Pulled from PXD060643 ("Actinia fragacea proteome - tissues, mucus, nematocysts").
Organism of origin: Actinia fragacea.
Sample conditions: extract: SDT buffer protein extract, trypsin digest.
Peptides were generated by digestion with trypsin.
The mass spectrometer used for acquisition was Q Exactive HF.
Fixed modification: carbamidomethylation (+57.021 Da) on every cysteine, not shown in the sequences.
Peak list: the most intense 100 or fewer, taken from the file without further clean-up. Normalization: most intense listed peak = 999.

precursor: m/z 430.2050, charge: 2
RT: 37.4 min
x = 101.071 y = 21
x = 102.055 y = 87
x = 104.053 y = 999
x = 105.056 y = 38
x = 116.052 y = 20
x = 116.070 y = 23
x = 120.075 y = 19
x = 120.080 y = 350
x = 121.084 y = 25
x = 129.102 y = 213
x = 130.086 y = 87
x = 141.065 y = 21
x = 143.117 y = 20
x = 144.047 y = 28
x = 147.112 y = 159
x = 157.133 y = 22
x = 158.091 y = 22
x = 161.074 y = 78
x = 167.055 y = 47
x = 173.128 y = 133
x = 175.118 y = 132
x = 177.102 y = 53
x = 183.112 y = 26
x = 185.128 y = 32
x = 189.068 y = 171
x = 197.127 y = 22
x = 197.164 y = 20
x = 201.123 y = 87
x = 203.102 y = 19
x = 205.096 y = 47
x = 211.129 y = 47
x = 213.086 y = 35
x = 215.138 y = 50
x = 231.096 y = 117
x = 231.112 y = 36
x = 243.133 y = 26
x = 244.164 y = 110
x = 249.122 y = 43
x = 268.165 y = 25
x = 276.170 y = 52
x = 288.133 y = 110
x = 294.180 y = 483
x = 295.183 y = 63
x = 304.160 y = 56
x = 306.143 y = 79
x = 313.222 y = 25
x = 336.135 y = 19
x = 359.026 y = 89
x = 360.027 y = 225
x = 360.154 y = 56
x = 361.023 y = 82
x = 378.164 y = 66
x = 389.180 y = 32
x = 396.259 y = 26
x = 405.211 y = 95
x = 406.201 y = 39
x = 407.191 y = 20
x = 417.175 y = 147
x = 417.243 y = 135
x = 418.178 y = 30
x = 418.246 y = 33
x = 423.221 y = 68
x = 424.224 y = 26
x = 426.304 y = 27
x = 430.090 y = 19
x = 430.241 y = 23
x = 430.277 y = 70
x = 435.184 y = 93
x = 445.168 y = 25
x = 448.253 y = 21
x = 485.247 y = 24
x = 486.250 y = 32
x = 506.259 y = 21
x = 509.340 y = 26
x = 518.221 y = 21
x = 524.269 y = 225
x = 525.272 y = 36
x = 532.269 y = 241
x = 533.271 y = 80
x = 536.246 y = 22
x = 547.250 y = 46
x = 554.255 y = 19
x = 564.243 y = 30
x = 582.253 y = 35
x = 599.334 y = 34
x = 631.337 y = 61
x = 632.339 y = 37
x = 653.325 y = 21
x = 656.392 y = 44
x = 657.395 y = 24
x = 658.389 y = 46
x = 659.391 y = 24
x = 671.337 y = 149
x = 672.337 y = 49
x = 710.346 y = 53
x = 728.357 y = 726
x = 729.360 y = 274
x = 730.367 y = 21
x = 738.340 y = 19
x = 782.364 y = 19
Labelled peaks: 147.112 y1, 294.180 y2, 423.221 y3, 524.269 y4, 671.337 y5, 728.357 y6, 189.068 b2, 336.135 b3, 129.102 y1-H2O, 130.086 y1-NH3, 276.170 y2-H2O, 405.211 y3-H2O, 506.259 y4-H2O, 653.325 y5-H2O, 710.346 y6-H2O, 161.074 a2, 177.102 GF-CO internal, 203.102 TE-CO internal, 205.096 GF internal, 213.086 TE-H2O internal, 231.096 TE internal, 231.112 FT-H2O internal, 249.122 FT internal, 288.133 GFT-H2O internal, 306.143 GFT internal, 360.154 FTE-H2O internal, 378.164 FTE internal, 435.184 GFTE internal, 102.055 imm(E), 104.053 imm(M), 120.080 imm(F), 105.056 imm(M) M+1, 121.084 imm(F) M+1, 295.183 y2 M+1, 424.224 y3 M+1, 525.272 y4 M+1, 672.337 y5 M+1, 729.360 y6 M+1, 730.367 y6 M+2
Sequence: MGFTEFK
Reliability: 0.99
Monoisotopic mass: 858.3946 Da; Mass error: +1.0 ppm; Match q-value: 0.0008; Precursor neutral mass: 858.395 Da; Residues the ladder does not order: none